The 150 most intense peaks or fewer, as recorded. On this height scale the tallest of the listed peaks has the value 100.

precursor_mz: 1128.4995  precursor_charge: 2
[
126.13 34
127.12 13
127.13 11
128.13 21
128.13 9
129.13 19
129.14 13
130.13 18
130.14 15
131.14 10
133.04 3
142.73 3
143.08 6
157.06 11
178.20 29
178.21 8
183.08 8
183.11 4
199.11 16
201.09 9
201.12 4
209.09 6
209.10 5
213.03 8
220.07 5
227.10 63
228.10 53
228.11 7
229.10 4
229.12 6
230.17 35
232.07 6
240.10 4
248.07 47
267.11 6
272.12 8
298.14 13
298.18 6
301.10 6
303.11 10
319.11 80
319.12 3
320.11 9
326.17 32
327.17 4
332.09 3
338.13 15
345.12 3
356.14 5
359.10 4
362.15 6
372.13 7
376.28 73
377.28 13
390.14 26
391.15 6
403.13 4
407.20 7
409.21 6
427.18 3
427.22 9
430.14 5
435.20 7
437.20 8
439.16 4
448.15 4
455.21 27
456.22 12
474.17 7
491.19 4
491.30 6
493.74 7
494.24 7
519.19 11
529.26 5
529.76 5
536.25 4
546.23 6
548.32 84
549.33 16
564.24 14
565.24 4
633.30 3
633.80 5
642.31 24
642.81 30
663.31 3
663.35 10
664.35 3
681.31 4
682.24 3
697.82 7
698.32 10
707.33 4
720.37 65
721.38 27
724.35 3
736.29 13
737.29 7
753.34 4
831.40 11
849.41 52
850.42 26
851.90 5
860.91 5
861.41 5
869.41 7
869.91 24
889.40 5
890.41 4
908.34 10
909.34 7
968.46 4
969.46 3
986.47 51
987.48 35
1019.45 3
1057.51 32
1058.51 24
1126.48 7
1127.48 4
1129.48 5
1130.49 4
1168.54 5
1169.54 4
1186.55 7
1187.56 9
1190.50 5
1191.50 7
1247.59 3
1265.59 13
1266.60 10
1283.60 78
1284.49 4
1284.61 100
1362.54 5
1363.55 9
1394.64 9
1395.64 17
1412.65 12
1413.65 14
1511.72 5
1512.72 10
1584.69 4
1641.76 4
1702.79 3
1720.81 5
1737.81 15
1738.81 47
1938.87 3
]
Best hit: SC[+57.0215]AAEPEVEPEAHEGDGDK[+229.1629], near certain
Modified residues: carbamidomethylation on C2 and a TMT 6/10/11-plex tag on K19
Mass error: -0.3 ppm
Intensity explained: 77%
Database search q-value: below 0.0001
Order not fixed by the main ion series: S1-C2, P6-E7
Peak annotations: 126.13 is reporter, 127.12 is reporter, 127.13 is reporter, 128.13 is reporter, 128.13 is reporter, 129.13 is reporter, 129.14 is reporter, 130.13 is reporter, 130.14 is reporter, 131.14 is reporter, 133.04 is imm. C(cam), 143.08 is AA internal, 183.08 is AE-H2O internal, 199.11 is EP-CO internal, 201.09 is AE internal, 201.12 is EV-CO internal, 209.09 is EP-H2O internal, 209.10 is AH internal, 220.07 is a2, 227.10 is EP internal, 228.11 is EP internal iso1, 229.12 is EV internal, 230.17 is cleaved tag, 232.07 is C[+57.0215]A internal, 248.07 is b2, 267.11 is HE internal, 272.12 is AAE internal, 298.14 is AEP internal, 301.10 is b3-H2O, 303.11 is C[+57.0215]AA internal, 319.11 is b3, 320.11 is b3 iso1, 326.17 is PEV internal, 327.17 is PEV internal iso1, 338.13 is EPE-H2O internal, 356.14 is EPE internal, 362.15 is a4, 372.13 is b4-H2O, 376.28 is y1, 377.28 is y1 iso1, 390.14 is b4, 391.15 is b4 iso1, 427.18 is AEPE internal, 435.20 is PEAH internal, 439.16 is HEGD internal, 455.21 is EPEV internal, 456.22 is EPEV internal iso1, 491.19 is a5, 491.30 is y2, 519.19 is b5, 548.32 is y3, 549.33 is y3 iso1, 564.24 is PEAHE internal, 565.24 is PEAHE internal iso1, 633.30 is y10-H2O++, 642.31 is y10++, 642.81 is y10++ iso1, 663.35 is y4, 664.35 is y4 iso1, 681.31 is PEVEPE internal, 697.82 is y11-H2O++, 698.32 is y11-H2O++ iso1, 720.37 is y5, 721.38 is y5 iso1, 831.40 is y6-H2O, 849.41 is y6, 850.42 is y6 iso1, 869.41 is y14++, 968.46 is y7-H2O, 969.46 is y7-H2O iso1, 986.47 is y7, 987.48 is y7 iso1, 1057.51 is y8, 1058.51 is y8 iso1, 1168.54 is y9-H2O, 1169.54 is y9-H2O iso1, 1186.55 is y9, 1187.56 is y9 iso1, 1265.59 is y10-H2O, 1266.60 is y10-H2O iso1, 1283.60 is y10, 1284.61 is y10 iso1, 1394.64 is y11-H2O, 1412.65 is y11, 1413.65 is y11 iso1, 1511.72 is y12, 1737.81 is y14

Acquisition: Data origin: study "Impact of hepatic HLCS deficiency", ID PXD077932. This sample is of Mus musculus origin. Sample details: run type: fraction series; material: liver; genotype: Hlcs floxed; time: 24 h fasted; tmt mix: eGFP-injected control and iCre-injected Hlcs liver knockout; fraction: 3. Proteolysis: trypsin. Setup: Orbitrap Fusion Lumos, HCD.